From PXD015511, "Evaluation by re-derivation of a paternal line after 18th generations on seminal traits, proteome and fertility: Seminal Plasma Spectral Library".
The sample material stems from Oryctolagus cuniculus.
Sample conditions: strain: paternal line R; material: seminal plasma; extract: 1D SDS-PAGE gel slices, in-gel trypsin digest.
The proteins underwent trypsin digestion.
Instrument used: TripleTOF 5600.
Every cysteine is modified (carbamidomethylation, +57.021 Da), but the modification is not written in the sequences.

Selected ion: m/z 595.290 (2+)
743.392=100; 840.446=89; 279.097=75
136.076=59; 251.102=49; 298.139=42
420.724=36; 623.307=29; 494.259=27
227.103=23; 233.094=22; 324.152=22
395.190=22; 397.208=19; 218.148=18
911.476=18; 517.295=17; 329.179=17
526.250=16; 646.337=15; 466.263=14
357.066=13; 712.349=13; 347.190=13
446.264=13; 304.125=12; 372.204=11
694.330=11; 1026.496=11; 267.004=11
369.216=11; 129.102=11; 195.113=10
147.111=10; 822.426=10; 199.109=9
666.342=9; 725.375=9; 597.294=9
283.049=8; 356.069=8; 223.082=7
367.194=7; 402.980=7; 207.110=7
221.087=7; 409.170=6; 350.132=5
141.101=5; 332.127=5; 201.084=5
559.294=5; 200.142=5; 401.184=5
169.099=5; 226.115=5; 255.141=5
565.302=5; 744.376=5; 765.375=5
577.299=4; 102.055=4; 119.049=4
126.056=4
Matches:
- YDAPPEAVEAK, very high, 99%
Mods: none | Calculated monoisotopic mass: 1188.5663 Da | Matched intensity: 74% | Bonds covered: 10 of 10 | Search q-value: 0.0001 | Measured neutral mass: 1188.565 Da
Labelled peaks: {"y1": 147.111, "y2": 218.148, "y3": 347.190, "y4": 446.264, "y5": 517.295, "y6": 646.337, "y7": 743.392, "y7^2": 372.204, "y8": 840.446, "y8^2": 420.724, "y9": 911.476, "y10": 1026.496, "b2": 279.097, "b3": 350.132, "y1-H2O": 129.102, "y3-H2O": 329.179, "y7-H2O": 725.375, "y8-H2O": 822.426, "b3-H2O": 332.127, "a2": 251.102, "internal PP": 195.113, "internal EA": 201.084, "internal PE": 227.103, "internal PEA": 298.139, "internal PPE": 324.152, "internal APPE": 395.190, "internal PEAV": 397.208, "internal PPEAV": 494.259, "internal PEAVE": 526.250, "imm. E": 102.055, "imm. Y": 136.076}